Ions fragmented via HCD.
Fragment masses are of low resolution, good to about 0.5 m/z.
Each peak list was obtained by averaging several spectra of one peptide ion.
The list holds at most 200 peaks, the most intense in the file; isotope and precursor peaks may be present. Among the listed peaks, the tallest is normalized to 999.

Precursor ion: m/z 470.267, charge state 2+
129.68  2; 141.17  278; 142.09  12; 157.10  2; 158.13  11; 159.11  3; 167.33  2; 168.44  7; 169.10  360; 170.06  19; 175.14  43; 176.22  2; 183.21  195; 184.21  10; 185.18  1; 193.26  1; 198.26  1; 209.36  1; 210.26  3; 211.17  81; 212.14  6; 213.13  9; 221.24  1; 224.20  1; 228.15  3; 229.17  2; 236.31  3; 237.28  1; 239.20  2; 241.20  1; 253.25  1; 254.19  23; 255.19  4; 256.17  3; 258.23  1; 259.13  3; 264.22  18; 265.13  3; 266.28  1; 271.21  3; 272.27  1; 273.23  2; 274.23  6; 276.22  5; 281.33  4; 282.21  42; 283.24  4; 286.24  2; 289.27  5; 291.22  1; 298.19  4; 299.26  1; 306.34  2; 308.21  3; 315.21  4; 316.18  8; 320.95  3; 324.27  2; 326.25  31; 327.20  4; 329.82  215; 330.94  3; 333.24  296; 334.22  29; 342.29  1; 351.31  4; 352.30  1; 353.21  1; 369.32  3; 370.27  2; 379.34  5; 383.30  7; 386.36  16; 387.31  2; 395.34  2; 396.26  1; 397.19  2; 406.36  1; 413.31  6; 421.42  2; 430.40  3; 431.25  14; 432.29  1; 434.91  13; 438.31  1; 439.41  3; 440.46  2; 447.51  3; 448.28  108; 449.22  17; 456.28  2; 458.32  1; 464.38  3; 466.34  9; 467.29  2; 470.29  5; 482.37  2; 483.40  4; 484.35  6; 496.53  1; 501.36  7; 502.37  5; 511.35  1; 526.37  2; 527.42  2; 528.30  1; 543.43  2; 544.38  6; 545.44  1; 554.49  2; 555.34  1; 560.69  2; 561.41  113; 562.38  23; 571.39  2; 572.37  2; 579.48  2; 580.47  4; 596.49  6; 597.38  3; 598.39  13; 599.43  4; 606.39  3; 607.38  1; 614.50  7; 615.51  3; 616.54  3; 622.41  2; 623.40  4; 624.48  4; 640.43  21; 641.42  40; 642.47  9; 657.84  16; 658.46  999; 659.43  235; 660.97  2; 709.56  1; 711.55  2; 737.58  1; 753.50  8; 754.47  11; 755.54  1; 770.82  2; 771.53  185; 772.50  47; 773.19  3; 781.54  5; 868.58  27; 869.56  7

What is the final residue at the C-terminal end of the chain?
Arginine, symbol R.

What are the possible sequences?
APLPLDGTR
Match confidence: very strong, 99%
Alternatives: none close

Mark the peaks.
a2 at 141.17, b2 at 169.10, y1 at 175.14, a3 at 254.19, b3 at 282.21, y6++ at 329.82, y3 at 333.24, y4 at 448.28, y4 M+1 at 449.22, y5 at 561.41, y5 M+1 at 562.38, y6-H2O at 640.43, y6-NH3 at 641.42, y6-NH3 M+1 at 642.47, y6 at 658.46, y6 M+1 at 659.43, y7 at 771.53, y7 M+1 at 772.50, y8 at 868.58, y8 M+1 at 869.56

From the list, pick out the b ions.
b2 and b3.

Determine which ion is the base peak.
The signal at m/z 658.46 corresponds to y6, namely the last 6 residues (PLDGTR), charge 1+.

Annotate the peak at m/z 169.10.
For m/z 169.10, the assignment is b2: the first 2 residues (AP), charge 1+.